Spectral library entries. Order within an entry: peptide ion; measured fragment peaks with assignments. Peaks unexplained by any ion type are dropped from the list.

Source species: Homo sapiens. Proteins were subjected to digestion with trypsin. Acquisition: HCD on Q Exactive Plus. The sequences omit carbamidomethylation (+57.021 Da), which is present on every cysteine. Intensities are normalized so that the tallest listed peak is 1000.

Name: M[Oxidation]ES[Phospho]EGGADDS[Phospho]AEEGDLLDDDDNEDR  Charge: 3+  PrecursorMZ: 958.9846
102.055=268 imm E
169.061=29 int(EG-H2O)
175.119=552 y1
187.071=59 int(EG)
201.086=54 int(AE)
201.124=136 int(DL-CO)
213.086=100 b2-CH4SO
229.118=103 int(DL)
277.085=203 b2
286.139=93 int(GDL)
290.146=198 y2
302.098=142 int(ADD)
346.105=96 b3-H3PO4
419.190=59 y3
475.145=103 b4-H3PO4
533.232=355 y4
589.191=83 b6-H3PO4
648.259=288 y5
660.227=138 b7-H3PO4
694.203=31 b7-CH4SO
763.285=299 y6
775.251=56 b8-H3PO4
878.309=396 y7
975.322=62 y8-H2O
993.338=1000 y8
1057.281=59 b10-H3PO4
1106.422=527 y9
1219.498=111 y10
1257.365=59 b12-H3PO4
1391.547=76 y12
Confidence in the match: high

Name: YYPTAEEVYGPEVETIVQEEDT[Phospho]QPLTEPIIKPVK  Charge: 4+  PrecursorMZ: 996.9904
101.071=79 imm Q
102.055=177 imm E
129.102=154 y1-H2O
136.076=1000 imm Y
147.113=114 y1
155.081=104 int(GP)
169.134=61 int(PV-CO)
171.113=55 int(PT-CO)
181.097=63 int(PT-H2O)
183.149=101 int(PL-CO)
187.144=72 int(TI-CO)
197.128=59 int(PV)
199.108=141 int(PT)
201.123=61 int(EV-CO)
211.144=82 int(PL)
213.087=91 int(ET-H2O)
215.139=74 int(TI)
226.118=73 int(QP)
227.102=218 int(PE)
228.134=110 int(VQ)
229.119=95 int(EV)
231.097=59 int(ET)
241.081=106 int(EE-H2O)
245.077=79 int(ED)
252.134=70 int(PTA-H2O)
259.092=80 int(EE)
270.144=68 int(PTA)
284.124=194 int(GPE)
299.139=545 a2
324.228=49 int(PII)
325.224=45 y3-H2O
326.171=140 int(PEV)
327.133=190 b2
343.234=376 y3
383.193=56 int(GPEV)
397.778=72 y7(2+)
399.188=206 int(PTAE)
447.186=56 int(YGPE)
452.323=47 int(PIIK)
455.215=78 int(PEVE)
471.329=219 y4
528.230=210 int(PTAEE)
584.413=72 y5
596.273=62 b5
617.893=148 y11(2+)
627.299=253 int(PTAEEV)
673.408=48 y12-NH3(2+)
723.443=76 y13-H3PO4(2+)
725.314=70 b6
794.549=362 y7
854.355=114 b7
910.000=54 y16-H3PO4(2+)
923.588=110 y8
935.413=52 b8-H2O
949.971=49 y16-H2O(2+)
953.423=192 b8
1014.513=124 y17-NH3(2+)
1023.558=134 y18-H3PO4(2+)
1024.629=124 y9
1072.549=130 y18(2+)
1116.494=100 b9
1130.629=67 y20-H3PO4(2+)
1179.614=71 y20(2+)
1195.135=49 y21-H3PO4(2+)
1234.781=362 y11
1244.664=53 y22-H3PO4(2+)
Confidence in the match: high

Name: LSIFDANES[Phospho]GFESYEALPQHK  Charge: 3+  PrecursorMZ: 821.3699
101.071=76 imm Q
102.055=131 imm E
110.072=126 imm H
120.081=368 imm F
129.102=122 y1-H2O
130.086=48 y1-NH3
136.076=297 imm Y
147.113=93 y1
173.129=287 a2
183.113=54 b2-H2O
183.149=54 int(LP-CO)
187.071=42 int(DA)
201.086=38 int(EA)
201.123=307 b2
211.144=45 int(LP)
226.119=67 int(PQ)
263.103=77 int(FD)
266.162=111 y2-H2O
284.172=281 y2
293.112=42 int(YE)
296.197=256 b3-H2O
334.139=41 int(FDA)
363.177=99 int(PQH)
376.187=59 int(IFD)
491.274=86 y4-H2O
509.284=1000 y4
622.368=150 y5
693.405=179 y6
859.397=42 y15-H3PO4(2+)
894.912=71 y16-H3PO4(2+)
943.900=53 y16(2+)
985.515=95 y8
1025.968=78 y18-H3PO4(2+)
1072.545=142 y9
1201.585=91 y10
Confidence in the match: high

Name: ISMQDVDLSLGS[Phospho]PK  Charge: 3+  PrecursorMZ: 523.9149
101.071=120 imm Q
104.053=256 imm M
129.102=198 y1-H2O
130.086=29 y1-NH3
147.113=98 y1
171.112=18 int(LG)
173.128=360 a2
183.113=83 b2-H2O
187.107=169 int(DV-CO)
191.085=81 int(SM-CO)
201.123=416 b2
215.103=109 int(DV)
219.080=71 int(SM)
226.082=23 y4-NH3(2+)
226.154=105 y2-H2O
229.118=45 int(DL)
244.093=220 int(QD)
244.165=658 y2
260.107=191 int(MQ)
298.138=43 int(DLS-H2O)
313.186=154 y3-H3PO4
314.152=136 b3-H2O
316.150=19 int(DLS)
330.130=44 int(DVD)
343.159=27 int(QDV)
347.139=83 int(SMQ)
370.208=1000 y4-H3PO4
375.135=196 int(MQD)
458.186=143 int(QDVD)
460.221=37 b4
462.166=174 int(SMQD)
468.187=222 y4
483.292=306 y5-H3PO4
557.236=27 b5-H2O
570.325=631 y6-H3PO4
575.251=182 b5
581.270=178 y5
668.304=248 y6
683.404=109 y7-H3PO4
781.381=43 y7
789.344=70 b7
798.436=166 y8-H3PO4
Confidence in the match: high

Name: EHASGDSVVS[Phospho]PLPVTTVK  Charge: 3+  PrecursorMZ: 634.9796
102.055=29 a1
110.071=109 imm H
129.102=286 y1-H2O
130.086=167 y1-NH3
147.113=241 y1
169.133=108 int(PV-CO)
183.149=210 int(PL-CO)
197.128=57 int(PV)
201.122=111 int(VT)
211.144=56 int(PL)
246.180=44 y2
249.098=377 b2-H2O
260.088=54 int(SGD)
267.108=396 b2
280.165=261 int(PVT-H2O)
298.175=131 int(PVT)
320.134=169 b3-H2O
322.702=273 y6(2+)
338.144=152 b3
347.227=50 y3
378.143=28 int(S[Phospho]PL)
399.225=31 int(PVTT)
407.167=110 b4-H2O
448.277=196 y4
462.281=189 y9-H3PO4(2+)
498.289=40 int(PVTTV)
511.816=303 y10-H3PO4(2+)
524.739=123 b11-H3PO4(2+)
579.212=109 b6-H2O
581.276=36 b12-H3PO4(2+)
597.225=60 b6
626.385=31 y6-H2O
644.397=1000 y6
666.244=278 b7-H2O
684.260=238 b7
757.477=153 y7
765.307=164 b8-H2O
783.330=219 b8
854.530=152 y8
923.543=39 y9-H3PO4
1022.627=227 y10-H3PO4
Confidence in the match: high

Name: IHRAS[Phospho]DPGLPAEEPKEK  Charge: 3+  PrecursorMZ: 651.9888
102.056=48 imm E
110.072=35 imm H
129.102=522 y1-H2O
130.087=75 y1-NH3
141.102=136 int(PA-CO)
147.113=157 y1
155.082=59 int(PG)
169.097=155 int(PA)
226.156=197 int(PK)
258.145=137 y2-H2O
298.139=41 int(PAE)
331.672=76 b6-H3PO4(2+)
355.197=64 int(EPK)
380.662=65 b6(2+)
408.710=243 b8-H3PO4(2+)
457.698=502 b8(2+)
464.243=1000 y8(2+)
501.302=273 y4
514.241=61 b9(2+)
547.310=40 b5-H3PO4
630.348=53 y5
662.334=211 b6-H3PO4
759.386=83 y6
760.314=244 b6
816.406=77 b8-H3PO4
830.429=238 y7
909.465=48 y8-H2O
914.381=215 b8
927.479=625 y8
929.494=196 b9-H3PO4
999.482=60 a9
1027.468=196 b9
Confidence in the match: high